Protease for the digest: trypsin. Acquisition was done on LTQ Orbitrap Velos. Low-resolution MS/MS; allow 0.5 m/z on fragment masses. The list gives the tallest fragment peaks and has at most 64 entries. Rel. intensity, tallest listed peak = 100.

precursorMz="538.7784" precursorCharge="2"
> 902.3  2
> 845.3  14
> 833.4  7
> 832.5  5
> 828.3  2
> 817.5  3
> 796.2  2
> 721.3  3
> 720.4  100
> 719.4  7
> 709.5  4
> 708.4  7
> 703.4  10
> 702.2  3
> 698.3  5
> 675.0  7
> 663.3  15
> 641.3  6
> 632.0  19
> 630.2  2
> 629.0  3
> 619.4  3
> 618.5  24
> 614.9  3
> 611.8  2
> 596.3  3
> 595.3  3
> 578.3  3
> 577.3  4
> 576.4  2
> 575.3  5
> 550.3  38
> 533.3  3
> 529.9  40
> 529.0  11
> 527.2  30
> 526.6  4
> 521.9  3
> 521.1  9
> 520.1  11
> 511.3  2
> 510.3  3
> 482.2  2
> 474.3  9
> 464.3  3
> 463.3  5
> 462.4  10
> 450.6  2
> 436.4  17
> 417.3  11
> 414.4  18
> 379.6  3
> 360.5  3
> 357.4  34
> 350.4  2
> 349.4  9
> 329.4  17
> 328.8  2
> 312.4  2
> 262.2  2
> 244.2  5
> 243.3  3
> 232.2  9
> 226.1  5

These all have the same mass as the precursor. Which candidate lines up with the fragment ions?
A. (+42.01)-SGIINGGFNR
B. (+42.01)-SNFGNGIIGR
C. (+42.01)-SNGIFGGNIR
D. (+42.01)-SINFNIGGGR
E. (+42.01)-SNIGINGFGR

Option E, (+42.01)-SNIGINGFGR. The number of matched b and y ions is 6 for A, 9 for B, 9 for C, 10 for D and 18 for E.

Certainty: high
Annotation:
232.2,y2
436.4,y4
550.3,y5
663.3,y6
720.4,y7
833.4,y8
417.3,y8^2+
474.3,y9^2+
244.2,b2
357.4,b3
414.4,b4
527.2,b5
641.3,b6
698.3,b7
845.3,b8
902.3,b9
533.3,y5-NH3
703.4,y7-NH3
226.1,b2-H2O
510.3,b5-NH3
828.3,b8-NH3
529.9,precursor-H2O^2+
721.3,y7 iso1